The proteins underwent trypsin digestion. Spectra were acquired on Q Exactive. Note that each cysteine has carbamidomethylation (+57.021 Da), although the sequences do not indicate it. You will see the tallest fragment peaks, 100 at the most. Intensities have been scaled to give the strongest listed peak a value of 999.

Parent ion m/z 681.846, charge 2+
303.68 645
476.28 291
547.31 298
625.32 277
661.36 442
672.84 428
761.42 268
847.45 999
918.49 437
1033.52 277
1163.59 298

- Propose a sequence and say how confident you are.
  ESIDASVNATLSR, 99%

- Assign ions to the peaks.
  847.45 is y8+, 661.36 is y6+, 918.49 is y9+, 672.84 is prec-H2O++, 547.31 is y5+, 476.28 is y4+, 1033.52 is y10+

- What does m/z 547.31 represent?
  The ion y5+ accounts for m/z 547.31: the last 5 residues (ATLSR), charge 1+.